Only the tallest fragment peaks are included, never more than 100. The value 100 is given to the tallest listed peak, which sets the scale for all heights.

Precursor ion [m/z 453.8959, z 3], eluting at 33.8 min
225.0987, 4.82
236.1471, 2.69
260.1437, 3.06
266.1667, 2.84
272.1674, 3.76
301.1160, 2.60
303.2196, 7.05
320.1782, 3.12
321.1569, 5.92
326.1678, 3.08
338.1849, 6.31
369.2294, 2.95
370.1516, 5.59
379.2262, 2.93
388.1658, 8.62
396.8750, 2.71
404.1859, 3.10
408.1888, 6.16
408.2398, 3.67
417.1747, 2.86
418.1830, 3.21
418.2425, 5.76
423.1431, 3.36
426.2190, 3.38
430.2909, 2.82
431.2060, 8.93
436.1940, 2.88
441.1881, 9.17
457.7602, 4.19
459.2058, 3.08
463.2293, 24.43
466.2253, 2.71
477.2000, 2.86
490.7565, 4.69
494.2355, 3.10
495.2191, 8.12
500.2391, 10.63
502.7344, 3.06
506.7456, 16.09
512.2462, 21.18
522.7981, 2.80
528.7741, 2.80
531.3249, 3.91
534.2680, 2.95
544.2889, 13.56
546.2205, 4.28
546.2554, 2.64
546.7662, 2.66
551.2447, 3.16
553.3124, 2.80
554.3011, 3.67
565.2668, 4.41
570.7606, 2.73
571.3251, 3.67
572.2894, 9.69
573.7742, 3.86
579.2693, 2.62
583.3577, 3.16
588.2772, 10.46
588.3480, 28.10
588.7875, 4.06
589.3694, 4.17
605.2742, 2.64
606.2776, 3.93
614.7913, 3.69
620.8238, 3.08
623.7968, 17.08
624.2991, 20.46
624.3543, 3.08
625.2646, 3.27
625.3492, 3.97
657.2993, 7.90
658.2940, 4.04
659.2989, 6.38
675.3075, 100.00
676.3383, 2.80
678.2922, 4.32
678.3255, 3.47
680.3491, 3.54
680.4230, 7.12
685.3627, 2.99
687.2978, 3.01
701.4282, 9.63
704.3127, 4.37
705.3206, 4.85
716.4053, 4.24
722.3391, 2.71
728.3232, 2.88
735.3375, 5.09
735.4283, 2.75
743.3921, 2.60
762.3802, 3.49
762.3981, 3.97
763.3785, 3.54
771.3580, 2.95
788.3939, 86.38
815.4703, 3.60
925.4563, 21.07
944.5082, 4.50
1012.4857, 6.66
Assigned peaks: 338.1849 y2, 512.2462 y4, 675.3075 y5, 788.3939 y6, 925.4563 y7, 463.2293 y7 2+, 1012.4857 y8, 506.7456 y8 2+, 588.2772 y9 2+, 623.7968 y10 2+, 685.3627 b6, 321.1569 y2-NH3, 408.1888 y3-NH3, 494.2355 y4-H2O, 495.2191 y4-NH3, 657.2993 y5-H2O, 579.2693 y9-H2O 2+, 614.7913 y10-H2O 2+, 225.0987 int(SH), 624.2991 y10 2+ iso1
Assignment: IAYSHIYSSYR (firm)
Elemental formula: C63H90N16O18
Theoretical neutral mass: 1358.6619 Da
Error: +2.9 ppm
Backbone bonds with an ion: 8 of 10
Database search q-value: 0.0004
Protein match: Cytoplasmic FMR1-interacting protein 2 (CYFIP2, Q96F07)
Observed mass: 1358.666 Da

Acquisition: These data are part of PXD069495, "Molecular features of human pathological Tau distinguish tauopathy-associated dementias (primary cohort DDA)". Material from Homo sapiens was analysed. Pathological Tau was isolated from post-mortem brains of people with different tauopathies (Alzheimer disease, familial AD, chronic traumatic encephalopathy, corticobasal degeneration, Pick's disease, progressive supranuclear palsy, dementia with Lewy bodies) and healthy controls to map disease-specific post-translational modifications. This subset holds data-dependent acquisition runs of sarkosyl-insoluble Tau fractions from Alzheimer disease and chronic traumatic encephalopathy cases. Sample conditions: material: cerebral cortex; clinical group: chronic traumatic encephalopathy; extract: sarkosyl-insoluble fraction. Digestion of the proteins employed trypsin. Data were collected on timsTOF Pro.